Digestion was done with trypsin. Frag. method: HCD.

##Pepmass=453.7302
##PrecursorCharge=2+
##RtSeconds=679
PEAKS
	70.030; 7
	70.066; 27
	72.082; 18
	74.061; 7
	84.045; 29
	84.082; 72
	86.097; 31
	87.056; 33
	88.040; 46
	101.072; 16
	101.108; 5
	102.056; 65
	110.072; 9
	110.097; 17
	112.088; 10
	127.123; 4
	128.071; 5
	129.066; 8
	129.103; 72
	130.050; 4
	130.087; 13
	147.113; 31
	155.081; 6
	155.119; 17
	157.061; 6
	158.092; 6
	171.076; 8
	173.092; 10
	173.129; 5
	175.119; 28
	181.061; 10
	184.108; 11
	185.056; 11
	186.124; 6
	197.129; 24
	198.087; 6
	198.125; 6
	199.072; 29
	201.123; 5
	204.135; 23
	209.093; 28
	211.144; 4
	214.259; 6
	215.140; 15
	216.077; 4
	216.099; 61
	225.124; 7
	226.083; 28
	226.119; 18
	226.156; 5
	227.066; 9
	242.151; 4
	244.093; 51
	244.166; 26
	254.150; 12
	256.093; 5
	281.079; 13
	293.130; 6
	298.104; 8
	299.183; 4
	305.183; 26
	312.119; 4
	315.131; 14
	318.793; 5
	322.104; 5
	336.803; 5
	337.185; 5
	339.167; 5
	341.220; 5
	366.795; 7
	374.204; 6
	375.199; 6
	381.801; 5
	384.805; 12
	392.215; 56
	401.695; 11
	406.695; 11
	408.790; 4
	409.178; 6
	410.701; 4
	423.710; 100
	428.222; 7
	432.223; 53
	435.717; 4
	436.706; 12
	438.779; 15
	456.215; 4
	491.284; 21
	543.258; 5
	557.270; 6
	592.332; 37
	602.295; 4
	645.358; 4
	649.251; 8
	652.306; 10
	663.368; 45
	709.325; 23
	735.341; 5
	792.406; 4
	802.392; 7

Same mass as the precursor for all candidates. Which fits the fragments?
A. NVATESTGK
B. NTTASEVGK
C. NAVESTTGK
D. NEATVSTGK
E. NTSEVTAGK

D; NEATVSTGK. Counting the matched b and y ions gives 5 for A, 4 for B, 4 for C, 10 for D and 4 for E.

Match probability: 0.99
Annotation: 72.082 (imm(V)) | 74.061 (imm(T)) | 84.045 (imm(E-H2O)) | 84.082 (imm(K-NH3)) | 87.056 (a1) | 101.108 (imm(K)) | 102.056 (imm(E)) | 129.103 (y1-H2O) | 130.087 (y1-NH3) | 147.113 (y1) | 186.124 (y2-H2O) | 204.135 (y2) | 216.099 (a2) | 226.083 (b2-H2O) | 227.066 (b2-NH3) | 244.093 (b2) | 298.104 (b3-NH3) | 305.183 (y3) | 315.131 (b3) | 374.204 (y4-H2O) | 392.215 (y4) | 491.284 (y5) | 592.332 (y6) | 645.358 (y7-H2O) | 663.368 (y7) | 792.406 (y8)